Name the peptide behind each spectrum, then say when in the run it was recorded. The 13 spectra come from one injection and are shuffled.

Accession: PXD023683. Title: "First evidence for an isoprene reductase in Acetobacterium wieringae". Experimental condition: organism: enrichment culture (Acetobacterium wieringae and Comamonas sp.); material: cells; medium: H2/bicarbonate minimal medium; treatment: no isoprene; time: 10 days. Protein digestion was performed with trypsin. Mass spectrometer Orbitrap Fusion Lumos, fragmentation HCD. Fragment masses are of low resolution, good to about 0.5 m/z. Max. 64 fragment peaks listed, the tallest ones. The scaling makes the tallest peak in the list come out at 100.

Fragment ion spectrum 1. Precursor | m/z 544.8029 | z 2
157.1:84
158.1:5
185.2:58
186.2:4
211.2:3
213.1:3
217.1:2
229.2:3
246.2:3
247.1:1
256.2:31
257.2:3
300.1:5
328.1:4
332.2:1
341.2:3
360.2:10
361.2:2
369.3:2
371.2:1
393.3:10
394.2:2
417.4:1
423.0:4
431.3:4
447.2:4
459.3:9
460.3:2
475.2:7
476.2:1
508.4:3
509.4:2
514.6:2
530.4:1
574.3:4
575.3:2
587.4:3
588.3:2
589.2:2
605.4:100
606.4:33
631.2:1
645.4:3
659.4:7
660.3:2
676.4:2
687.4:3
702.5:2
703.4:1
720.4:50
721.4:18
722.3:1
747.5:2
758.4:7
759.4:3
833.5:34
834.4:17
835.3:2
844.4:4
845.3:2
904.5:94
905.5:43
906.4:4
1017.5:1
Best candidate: ALAIDPDFVK [99%]
Ion assignments:
157.1: a2
185.2: b2
229.2: y2-NH3
246.2: y2
256.2: b3
341.2: a4
393.3: y3
394.2: y3+i
508.4: y4
587.4: y5-H2O
605.4: y5
606.4: y5+i
720.4: y6
721.4: y6+i
833.5: y7
834.4: y7+i
904.5: y8
905.5: y8+i
Elution time: 35.3 minutes

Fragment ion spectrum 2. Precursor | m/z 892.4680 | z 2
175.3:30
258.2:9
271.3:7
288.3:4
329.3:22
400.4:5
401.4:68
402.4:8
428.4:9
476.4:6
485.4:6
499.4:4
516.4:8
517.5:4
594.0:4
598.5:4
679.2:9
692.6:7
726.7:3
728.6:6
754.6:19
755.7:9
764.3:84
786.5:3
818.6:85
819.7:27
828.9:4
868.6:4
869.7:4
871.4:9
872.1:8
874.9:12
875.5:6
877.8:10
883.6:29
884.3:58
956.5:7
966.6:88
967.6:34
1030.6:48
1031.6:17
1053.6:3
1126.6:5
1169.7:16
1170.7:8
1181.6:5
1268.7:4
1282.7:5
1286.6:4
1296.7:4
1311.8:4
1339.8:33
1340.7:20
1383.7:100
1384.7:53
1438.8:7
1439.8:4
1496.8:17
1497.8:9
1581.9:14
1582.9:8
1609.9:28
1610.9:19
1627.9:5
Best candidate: GAEAVGIRPDSQSDIIR [99%]
Ion assignments:
175.3: y1
258.2: b3
271.3: y2-NH3
288.3: y2
329.3: b4
400.4: a5
401.4: y3
402.4: y3+i
428.4: b5
485.4: b6
499.4: y4-NH3
516.4: y4
594.0: y10^2
598.5: b7
679.2: y12^2
692.6: b14^2
728.6: y13^2
754.6: b8
755.7: b8+i
764.3: y14^2
818.6: y7
819.7: y7+i
883.6: p-H2O^2
966.6: b10
967.6: b10+i
1030.6: y9
1031.6: y9+i
1053.6: b11
1169.7: y10-NH3
1170.7: y10-NH3+i
1181.6: b12
1268.7: b13
1282.7: y11-NH3
1339.8: y12-NH3
1340.7: y12-NH3+i
1383.7: b14
1384.7: b14+i
1438.8: y13-NH3
1439.8: y13-NH3+i
1496.8: b15
1497.8: b15+i
1581.9: a16
1609.9: b16
1610.9: b16+i
Elution time: 29.2 minutes

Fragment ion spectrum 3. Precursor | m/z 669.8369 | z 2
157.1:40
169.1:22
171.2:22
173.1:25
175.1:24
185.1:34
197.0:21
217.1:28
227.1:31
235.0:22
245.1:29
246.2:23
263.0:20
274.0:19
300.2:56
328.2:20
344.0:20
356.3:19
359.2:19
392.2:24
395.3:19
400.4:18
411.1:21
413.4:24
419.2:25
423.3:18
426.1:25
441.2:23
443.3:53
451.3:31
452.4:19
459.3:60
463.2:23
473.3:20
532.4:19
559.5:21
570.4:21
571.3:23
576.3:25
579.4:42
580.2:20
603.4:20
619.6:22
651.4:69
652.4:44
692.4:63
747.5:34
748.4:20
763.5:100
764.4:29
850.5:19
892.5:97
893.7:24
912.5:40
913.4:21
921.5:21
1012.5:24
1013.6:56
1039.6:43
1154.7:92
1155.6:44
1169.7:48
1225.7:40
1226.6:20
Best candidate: LADFEAIQEFR [99%]
Ion assignments:
157.1: a2 or y1-H2O
175.1: y1
185.1: b2
300.2: b3
451.3: y3
576.3: b5
579.4: y4
580.2: y4+i
692.4: y5
763.5: y6
764.4: y6+i
892.5: y7
893.7: y7+i
1039.6: y8
1154.7: y9
1155.6: y9+i
1225.7: y10
1226.6: y10+i
Elution time: 36.8 minutes

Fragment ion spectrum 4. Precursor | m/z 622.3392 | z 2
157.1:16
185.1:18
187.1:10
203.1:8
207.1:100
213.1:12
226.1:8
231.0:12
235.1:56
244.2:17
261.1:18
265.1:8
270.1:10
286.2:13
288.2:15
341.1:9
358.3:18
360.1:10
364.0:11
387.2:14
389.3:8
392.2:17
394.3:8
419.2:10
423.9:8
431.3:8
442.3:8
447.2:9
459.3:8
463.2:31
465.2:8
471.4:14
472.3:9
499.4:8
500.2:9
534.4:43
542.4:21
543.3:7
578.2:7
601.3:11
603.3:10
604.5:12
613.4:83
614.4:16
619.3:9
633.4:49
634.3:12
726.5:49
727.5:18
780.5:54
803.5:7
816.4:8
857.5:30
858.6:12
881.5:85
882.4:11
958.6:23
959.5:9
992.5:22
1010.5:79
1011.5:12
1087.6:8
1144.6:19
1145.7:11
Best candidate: VGETMIAAINPK [99%]
Ion assignments:
157.1: b2
226.1: y2-H2O
244.2: y2
286.2: b3
358.3: y3
364.0: y7^2
387.2: b4
471.4: y4
500.2: b5-H2O
542.4: y5
543.3: y5+i
726.5: y7
727.5: y7+i
857.5: y8
858.6: y8+i
958.6: y9
959.5: y9+i
1087.6: y10
1144.6: y11
1145.7: y11+i
Elution time: 32.6 minutes

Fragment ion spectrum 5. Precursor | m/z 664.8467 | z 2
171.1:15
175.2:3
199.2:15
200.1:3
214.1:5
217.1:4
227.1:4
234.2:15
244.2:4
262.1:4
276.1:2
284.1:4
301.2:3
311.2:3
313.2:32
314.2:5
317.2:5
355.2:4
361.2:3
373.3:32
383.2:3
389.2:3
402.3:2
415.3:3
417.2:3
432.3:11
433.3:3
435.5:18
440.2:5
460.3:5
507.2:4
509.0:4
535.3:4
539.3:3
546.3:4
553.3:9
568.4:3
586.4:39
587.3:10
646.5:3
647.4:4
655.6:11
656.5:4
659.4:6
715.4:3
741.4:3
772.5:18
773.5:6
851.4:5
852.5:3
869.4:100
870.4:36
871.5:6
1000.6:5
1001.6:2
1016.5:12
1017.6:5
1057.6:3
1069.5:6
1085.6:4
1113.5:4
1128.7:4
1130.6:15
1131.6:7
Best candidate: VVNFPGEPGDIGK [99%]
Ion assignments:
171.1: a2
199.2: b2
313.2: b3
317.2: y3
415.3: y4-NH3
432.3: y4
433.3: y4+i
435.5: y9^2
460.3: b4
539.3: b5-H2O
568.4: y6-H2O
586.4: y6
587.3: y6+i
655.6: p-H2O^2
772.5: y8
773.5: y8+i
851.4: y9-H2O
869.4: y9
870.4: y9+i
1016.5: y10
1017.6: y10+i
1113.5: y11-NH3
1130.6: y11
1131.6: y11+i
Elution time: 32.2 minutes

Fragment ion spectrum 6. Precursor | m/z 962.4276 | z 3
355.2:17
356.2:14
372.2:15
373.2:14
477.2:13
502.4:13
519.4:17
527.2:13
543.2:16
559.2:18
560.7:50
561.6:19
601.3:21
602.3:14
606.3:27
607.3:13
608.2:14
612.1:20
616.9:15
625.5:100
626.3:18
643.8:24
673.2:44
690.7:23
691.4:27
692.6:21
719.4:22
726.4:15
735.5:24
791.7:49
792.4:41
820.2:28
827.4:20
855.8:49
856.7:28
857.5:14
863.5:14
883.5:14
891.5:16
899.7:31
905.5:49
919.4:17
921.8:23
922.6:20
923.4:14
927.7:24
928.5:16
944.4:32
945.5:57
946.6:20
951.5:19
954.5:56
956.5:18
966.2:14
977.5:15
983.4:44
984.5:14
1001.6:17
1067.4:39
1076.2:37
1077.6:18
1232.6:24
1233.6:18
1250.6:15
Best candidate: TREGNDFYHEMSDAGVVNQESLGDSK [99%]
Ion assignments:
519.4: y5
560.7: b9^2
606.3: y6
607.3: y6+i
625.5: b10^2
673.2: b6
690.7: b11^2
735.5: y7
791.7: b13^2
820.2: b7
827.4: b14^2 or b22^3
855.8: b15^2
863.5: y8
883.5: y17^2
905.5: b16^2
956.5: p-H2O^3
977.5: y9
983.4: b8
984.5: b8+i
1076.2: b19^2
1232.6: y12
1233.6: y12+i
Elution time: 31.1 minutes

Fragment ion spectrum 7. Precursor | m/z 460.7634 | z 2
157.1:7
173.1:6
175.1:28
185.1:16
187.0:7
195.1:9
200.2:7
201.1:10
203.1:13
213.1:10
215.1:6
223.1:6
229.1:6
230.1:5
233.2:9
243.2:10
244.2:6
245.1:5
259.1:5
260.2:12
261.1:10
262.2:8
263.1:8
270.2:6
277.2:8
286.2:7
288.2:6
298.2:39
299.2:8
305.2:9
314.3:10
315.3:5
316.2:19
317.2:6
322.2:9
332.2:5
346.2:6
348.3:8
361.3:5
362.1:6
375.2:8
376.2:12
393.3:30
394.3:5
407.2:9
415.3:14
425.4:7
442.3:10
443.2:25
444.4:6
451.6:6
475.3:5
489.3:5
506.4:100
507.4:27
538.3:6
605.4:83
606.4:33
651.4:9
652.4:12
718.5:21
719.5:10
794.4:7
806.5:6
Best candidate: DSLVLAFR [99%]
Ion assignments:
157.1: y1-H2O
175.1: a2 or y1
185.1: b2-H2O
203.1: b2
288.2: a3
298.2: b3-H2O
305.2: y2-NH3
316.2: b3
322.2: y2
375.2: y3-H2O
376.2: y3-NH3
393.3: y3
394.3: y3+i
415.3: b4
489.3: y4-NH3
506.4: y4
507.4: y4+i
605.4: y5
606.4: y5+i
718.5: y6
719.5: y6+i
Elution time: 36.5 minutes

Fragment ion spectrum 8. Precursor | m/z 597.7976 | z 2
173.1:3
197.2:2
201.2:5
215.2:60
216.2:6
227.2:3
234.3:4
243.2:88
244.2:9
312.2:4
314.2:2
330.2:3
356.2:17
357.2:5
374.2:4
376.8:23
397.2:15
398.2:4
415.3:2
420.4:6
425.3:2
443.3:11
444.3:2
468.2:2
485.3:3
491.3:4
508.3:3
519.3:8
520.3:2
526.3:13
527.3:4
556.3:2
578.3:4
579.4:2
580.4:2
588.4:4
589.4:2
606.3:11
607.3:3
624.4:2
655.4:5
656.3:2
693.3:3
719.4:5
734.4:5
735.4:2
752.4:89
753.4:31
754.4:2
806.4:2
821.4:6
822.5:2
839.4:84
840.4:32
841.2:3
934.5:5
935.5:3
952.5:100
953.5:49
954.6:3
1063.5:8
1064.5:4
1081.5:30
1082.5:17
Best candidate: IEISPEEYSK [99%]
Ion assignments:
215.2: a2
234.3: y2
243.2: b2
356.2: b3
357.2: b3+i
376.8: y6^2
397.2: y3
398.2: y3+i
420.4: y7^2
425.3: b4-H2O
443.3: b4
444.3: b4+i
508.3: y4-H2O
526.3: y4
527.3: y4+i
655.4: y5
656.3: y5+i
734.4: y6-H2O
752.4: y6
753.4: y6+i
821.4: y7-H2O
839.4: y7
840.4: y7+i
934.5: y8-H2O
952.5: y8
953.5: y8+i
1063.5: y9-H2O
1081.5: y9
1082.5: y9+i
Elution time: 29.3 minutes

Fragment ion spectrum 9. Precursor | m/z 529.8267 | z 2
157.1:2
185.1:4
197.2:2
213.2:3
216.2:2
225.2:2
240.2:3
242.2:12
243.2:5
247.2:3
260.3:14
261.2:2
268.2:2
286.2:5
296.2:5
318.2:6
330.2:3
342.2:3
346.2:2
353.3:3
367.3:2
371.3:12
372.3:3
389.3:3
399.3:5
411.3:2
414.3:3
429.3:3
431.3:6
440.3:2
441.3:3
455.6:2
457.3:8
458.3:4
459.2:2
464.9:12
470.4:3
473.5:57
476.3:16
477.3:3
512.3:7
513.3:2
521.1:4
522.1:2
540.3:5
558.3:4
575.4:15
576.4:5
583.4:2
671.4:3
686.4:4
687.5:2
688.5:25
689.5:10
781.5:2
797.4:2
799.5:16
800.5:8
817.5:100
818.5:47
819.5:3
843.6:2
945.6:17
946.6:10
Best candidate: IKELVSELK [99%]
Ion assignments:
225.2: b2-NH3
242.2: b2
260.3: y2
353.3: b3-H2O
371.3: b3
389.3: y3
473.5: y8^2
476.3: y4
477.3: y4+i
575.4: y5
576.4: y5+i
583.4: b5
688.5: y6
689.5: y6+i
781.5: b7-H2O
799.5: b7
817.5: y7
818.5: y7+i
945.6: y8
946.6: y8+i
Elution time: 28.7 minutes

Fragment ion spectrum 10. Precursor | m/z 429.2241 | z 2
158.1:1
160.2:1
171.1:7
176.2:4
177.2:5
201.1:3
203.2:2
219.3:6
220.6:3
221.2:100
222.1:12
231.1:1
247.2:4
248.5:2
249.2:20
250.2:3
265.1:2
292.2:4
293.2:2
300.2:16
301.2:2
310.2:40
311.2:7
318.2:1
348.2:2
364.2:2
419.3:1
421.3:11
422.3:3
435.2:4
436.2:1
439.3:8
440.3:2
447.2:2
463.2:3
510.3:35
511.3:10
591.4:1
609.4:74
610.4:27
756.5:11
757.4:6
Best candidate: TFVAEYK [99%]
Ion assignments:
221.2: a2
249.2: b2
292.2: y2-H2O
310.2: y2
419.3: b4
421.3: y3-H2O
439.3: y3
440.3: y3+i
510.3: y4
511.3: y4+i
591.4: y5-H2O
609.4: y5
610.4: y5+i
756.5: y6
757.4: y6+i
Elution time: 27.4 minutes

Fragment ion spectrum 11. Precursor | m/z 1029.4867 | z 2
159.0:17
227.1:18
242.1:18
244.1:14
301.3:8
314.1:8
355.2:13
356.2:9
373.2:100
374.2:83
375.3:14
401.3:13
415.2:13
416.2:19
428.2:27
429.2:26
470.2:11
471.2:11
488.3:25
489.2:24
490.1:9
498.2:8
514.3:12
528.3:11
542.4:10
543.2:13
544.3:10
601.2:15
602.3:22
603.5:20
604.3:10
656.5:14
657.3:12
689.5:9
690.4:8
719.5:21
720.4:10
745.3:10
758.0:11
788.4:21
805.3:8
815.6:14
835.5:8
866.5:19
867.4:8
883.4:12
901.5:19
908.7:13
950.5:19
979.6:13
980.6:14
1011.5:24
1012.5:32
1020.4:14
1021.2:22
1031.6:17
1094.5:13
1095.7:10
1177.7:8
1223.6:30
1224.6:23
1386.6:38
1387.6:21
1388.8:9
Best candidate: ELADDKYEDLFSQESIR [99%]
Ion assignments:
314.1: b3
375.3: y3
401.3: a4
429.2: b4
719.5: y6
720.4: y6+i
758.0: y12^2
815.6: y13^2
835.5: b7
866.5: y7
867.4: y7+i
908.7: y15^2
979.6: y8
1020.4: p-H2O^2
1094.5: y9
1095.7: y9+i
1223.6: y10
1224.6: y10+i
1386.6: y11
1387.6: y11+i
Elution time: 34.7 minutes

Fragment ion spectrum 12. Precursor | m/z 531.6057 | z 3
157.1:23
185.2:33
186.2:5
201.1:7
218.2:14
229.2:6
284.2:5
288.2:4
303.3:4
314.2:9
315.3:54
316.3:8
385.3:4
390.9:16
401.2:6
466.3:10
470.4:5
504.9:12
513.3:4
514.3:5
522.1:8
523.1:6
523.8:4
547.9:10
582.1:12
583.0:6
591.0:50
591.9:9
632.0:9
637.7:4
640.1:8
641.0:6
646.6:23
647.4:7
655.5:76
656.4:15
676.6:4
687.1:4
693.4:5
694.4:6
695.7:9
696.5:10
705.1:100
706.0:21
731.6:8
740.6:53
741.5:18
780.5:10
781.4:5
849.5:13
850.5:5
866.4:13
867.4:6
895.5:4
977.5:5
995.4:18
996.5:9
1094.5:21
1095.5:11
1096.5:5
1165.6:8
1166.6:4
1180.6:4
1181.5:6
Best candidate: LAVEGDLDHRGDPAK [99%]
Ion assignments:
157.1: a2
185.2: b2
201.1: y2-NH3
218.2: y2
284.2: b3
315.3: y3
385.3: a4
390.9: y7^2
504.9: y9^2
582.1: y11-H2O^2 or b11^2
591.0: y11^2
640.1: b12^2
646.6: y12-H2O^2
655.5: y12^2
705.1: y13^2
731.6: y14-H2O^2
740.6: y14^2
780.5: y7
781.4: y7+i
895.5: y8
1180.6: y11
Elution time: 25.5 minutes

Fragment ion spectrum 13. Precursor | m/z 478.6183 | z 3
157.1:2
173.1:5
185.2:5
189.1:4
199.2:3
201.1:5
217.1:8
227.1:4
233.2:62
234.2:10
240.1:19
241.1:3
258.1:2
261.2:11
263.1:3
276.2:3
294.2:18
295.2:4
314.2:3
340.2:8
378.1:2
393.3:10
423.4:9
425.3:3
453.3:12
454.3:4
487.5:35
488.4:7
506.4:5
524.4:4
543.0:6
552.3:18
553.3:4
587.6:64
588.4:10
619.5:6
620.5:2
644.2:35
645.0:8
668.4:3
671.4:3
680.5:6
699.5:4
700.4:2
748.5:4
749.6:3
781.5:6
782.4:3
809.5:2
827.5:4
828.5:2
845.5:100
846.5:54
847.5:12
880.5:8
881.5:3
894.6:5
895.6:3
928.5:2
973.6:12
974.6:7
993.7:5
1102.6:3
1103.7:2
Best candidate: FLAEKPELLVFK [99%]
Ion assignments:
233.2: a2
261.2: b2
276.2: y2-H2O
294.2: y2
314.2: b3-H2O
393.3: y3
423.4: y7^2
487.5: y8^2
506.4: y4
552.3: y9^2
587.6: y10^2
619.5: y5
620.5: y5+i
644.2: y11^2 or b11^2
668.4: b6-H2O
748.5: y6
749.6: y6+i
827.5: y7-H2O
845.5: y7
846.5: y7+i
928.5: b8
973.6: y8
974.6: y8+i
1102.6: y9
1103.7: y9+i
Elution time: 36.3 minutes